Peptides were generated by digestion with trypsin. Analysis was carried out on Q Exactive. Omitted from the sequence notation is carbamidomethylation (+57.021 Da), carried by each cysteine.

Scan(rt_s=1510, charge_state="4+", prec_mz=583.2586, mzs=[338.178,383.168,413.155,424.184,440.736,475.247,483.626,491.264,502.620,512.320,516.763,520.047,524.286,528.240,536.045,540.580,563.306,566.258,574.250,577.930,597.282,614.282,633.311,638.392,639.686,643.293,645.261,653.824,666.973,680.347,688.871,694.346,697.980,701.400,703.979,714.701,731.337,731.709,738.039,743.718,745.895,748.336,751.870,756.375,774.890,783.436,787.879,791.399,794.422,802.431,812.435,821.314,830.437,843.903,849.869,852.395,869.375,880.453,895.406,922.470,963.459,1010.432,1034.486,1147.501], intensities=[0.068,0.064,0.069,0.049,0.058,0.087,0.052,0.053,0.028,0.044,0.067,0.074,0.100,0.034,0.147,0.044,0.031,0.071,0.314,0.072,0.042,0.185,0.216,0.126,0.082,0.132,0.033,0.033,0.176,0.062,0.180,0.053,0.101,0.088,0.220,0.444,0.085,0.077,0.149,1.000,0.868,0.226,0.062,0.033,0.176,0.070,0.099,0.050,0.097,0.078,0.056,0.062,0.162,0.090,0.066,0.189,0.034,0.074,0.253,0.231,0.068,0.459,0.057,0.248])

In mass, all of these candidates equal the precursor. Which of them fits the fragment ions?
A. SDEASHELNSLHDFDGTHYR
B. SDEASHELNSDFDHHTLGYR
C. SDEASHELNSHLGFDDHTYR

A, peptide SDEASHELNSLHDFDGTHYR. Matching b and y ions: 17 for A, 9 for B and 10 for C.

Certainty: almost certain
Annotated peaks: 1010.43: y8; 574.25: y9^2+; 895.41: y7; 1147.50: y9; 748.34: y6; 633.31: y5; 852.40: y14^2+; 614.28: y15^3+; 666.97: y17^3+; 643.29: y16^3+; 787.88: y13^2+; 475.25: y3; 731.34: y12^2+; 338.18: y2; 383.17: y9^3+; 528.24: b14^3+; 869.38: b8